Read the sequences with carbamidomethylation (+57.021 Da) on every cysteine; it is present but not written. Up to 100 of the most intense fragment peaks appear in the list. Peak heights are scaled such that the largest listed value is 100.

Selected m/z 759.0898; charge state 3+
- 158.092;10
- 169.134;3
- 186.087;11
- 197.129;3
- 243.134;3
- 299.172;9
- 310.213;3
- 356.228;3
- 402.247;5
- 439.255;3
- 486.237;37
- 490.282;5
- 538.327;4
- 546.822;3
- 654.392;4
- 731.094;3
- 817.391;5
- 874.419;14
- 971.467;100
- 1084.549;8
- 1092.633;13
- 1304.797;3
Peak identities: 971.467 [y9], 486.237 [y9^2], 874.419 [y8], 1092.633 [b9], 186.087 [b2], 158.092 [a2], 299.172 [b3], 1084.549 [y10], 402.247 [y3], 817.391 [y7], 654.392 [b5], 546.822 [b9^2], 356.228 [internal-LK(+114.04)], 243.134 [internal-LE], 439.255 [internal-PVLE], 1304.797 [b11], 197.129 [internal-PV], 169.134 [internal-PV-CO], 310.213 [internal-LPV]
Rank 1: NALK(+114.04)LPVLEVLPGGGWDNLR
Conf.: 90%
Alternatives: nothing close
Modified residues: a diglycine remnant of ubiquitin on K4
Chemical formula: C103H167N29O29
Theoretical neutral mass: 2274.2485 Da
Precursor mass error: -0.4 ppm
Bond coverage: 9 of 19
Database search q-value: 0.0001
Protein: Macrophage-expressed gene 1 protein (Mpeg1, A1L314)
Residues: 36-55
Precursor neutral mass: 2274.248 Da

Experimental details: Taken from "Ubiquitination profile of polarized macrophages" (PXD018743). organism=Mus musculus. Sample conditions: material: macrophages; treatment: lipopolysaccharide; extract: K-ε-GG ubiquitin remnant peptide enrichment. The digesting enzyme was trypsin. Mass spectrometer Q Exactive, fragmentation HCD.